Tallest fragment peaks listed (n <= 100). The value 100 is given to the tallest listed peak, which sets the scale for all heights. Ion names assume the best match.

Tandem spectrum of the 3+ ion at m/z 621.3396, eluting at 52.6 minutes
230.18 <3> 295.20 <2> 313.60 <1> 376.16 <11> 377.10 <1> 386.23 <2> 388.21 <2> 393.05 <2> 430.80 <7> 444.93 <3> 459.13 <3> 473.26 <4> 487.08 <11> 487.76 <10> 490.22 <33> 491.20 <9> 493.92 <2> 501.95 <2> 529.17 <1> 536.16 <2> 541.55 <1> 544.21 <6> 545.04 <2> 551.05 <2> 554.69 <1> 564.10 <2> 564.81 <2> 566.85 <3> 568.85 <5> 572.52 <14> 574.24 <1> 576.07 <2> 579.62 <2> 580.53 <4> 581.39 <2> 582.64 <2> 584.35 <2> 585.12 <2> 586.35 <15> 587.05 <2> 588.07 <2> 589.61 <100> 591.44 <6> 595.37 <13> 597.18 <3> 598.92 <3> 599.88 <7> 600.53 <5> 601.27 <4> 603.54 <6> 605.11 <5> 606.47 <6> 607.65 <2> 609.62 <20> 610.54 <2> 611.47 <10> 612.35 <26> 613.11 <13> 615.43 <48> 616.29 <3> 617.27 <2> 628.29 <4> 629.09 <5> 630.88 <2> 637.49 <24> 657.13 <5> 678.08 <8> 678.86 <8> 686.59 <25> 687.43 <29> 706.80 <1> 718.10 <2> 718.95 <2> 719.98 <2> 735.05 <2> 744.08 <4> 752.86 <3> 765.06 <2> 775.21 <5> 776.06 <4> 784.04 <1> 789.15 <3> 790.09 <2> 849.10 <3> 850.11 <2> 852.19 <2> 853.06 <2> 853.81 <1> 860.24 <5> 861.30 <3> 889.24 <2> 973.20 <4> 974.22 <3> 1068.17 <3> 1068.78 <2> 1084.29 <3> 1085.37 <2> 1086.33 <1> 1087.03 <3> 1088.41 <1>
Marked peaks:
m/z 376.16: y1
m/z 490.22: y2
m/z 589.61: y3
m/z 501.95: y7^2+
m/z 860.24: b7
m/z 487.08: b8^2+
m/z 637.49: b11^2+
m/z 686.59: b12^2+
m/z 678.08: b12-H2O^2+
m/z 615.43: p-H2O^3+
m/z 377.10: y1 13C
m/z 491.20: y2 13C
m/z 861.30: b7 13C
Matches:
- (tmt)-GQESSAALNGEVNK(tmt) (confident, 99%)
Modifications: a TMT 6/10/11-plex tag on the N-terminus and a TMT 6/10/11-plex tag on K14
Elemental formula: C72[13C]8H134N20[15N]2O28
Calculated monoisotopic mass: 1860.9947 Da
Precursor mass error: +1.2 ppm
Cleavages seen: 5 of 13
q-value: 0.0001

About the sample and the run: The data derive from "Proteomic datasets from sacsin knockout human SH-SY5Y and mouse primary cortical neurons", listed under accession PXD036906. Species: Mus musculus. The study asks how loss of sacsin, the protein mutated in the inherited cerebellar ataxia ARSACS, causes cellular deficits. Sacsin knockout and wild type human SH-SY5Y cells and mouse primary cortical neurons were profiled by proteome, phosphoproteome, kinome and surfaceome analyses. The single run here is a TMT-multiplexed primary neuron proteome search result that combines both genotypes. Digestion was done with trypsin. Fragmentation method: CID. Fragment tolerance: 0.5 m/z.